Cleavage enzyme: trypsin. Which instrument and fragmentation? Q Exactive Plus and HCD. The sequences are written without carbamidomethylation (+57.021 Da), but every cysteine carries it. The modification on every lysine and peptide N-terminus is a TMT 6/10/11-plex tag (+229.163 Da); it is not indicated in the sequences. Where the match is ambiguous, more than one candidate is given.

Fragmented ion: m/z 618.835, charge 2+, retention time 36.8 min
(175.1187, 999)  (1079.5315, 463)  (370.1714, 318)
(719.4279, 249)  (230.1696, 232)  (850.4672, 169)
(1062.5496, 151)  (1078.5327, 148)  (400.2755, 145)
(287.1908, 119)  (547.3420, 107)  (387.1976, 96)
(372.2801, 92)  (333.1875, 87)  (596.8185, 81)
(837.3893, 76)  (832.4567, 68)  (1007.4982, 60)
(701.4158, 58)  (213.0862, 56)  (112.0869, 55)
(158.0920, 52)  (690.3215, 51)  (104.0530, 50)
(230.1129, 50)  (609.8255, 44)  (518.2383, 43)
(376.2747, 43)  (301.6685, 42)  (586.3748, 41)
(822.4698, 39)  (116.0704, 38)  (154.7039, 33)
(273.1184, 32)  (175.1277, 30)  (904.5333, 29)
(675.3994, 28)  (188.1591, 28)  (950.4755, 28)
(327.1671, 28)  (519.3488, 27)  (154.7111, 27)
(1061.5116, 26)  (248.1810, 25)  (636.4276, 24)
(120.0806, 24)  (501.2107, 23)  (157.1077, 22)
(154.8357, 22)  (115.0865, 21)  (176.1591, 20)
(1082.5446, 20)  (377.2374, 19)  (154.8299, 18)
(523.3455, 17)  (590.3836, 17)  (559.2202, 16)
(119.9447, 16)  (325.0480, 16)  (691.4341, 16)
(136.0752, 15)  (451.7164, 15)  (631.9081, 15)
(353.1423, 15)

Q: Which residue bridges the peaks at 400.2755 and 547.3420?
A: The observed gap, 147.0665, agrees with the residue mass of phenylalanine (F), 147.0684.

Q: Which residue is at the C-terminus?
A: Arginine, i.e. R.

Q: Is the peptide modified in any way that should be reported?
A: No.

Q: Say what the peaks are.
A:
175.12,y1+
370.17,y3-NH3+
719.43,b5+
230.17,intact tag
850.47,b6+
1062.55,b8+
400.28,b2+
287.19,b1+
547.34,b3+
387.20,y3+
372.28,a2+
837.39,y7+
832.46,b6-H2O+
701.42,b5-H2O+
213.09,int. PD
112.09,Imm-R-NH3
158.09,y1-NH3+
690.32,y6+
104.05,Imm-M
609.83,precursor-H2O++
518.24,y4+
822.47,a6+
273.12,y2-NH3+
950.48,y8+
519.35,a3+
120.08,Imm-F
501.21,y4-NH3+
157.11,y1-H2O+
691.43,a5+

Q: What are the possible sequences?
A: GLFATMPDR
ID confidence: secure

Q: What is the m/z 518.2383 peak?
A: The peak at m/z 518.2383 comes from y4+, that is, the last 4 residues (MPDR), charge 1+.

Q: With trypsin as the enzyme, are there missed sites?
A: Zero missed sites.

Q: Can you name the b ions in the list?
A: b1, b2, b3, b5, b6 and b8.

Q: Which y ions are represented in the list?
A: y1, y3, y4, y6, y7 and y8.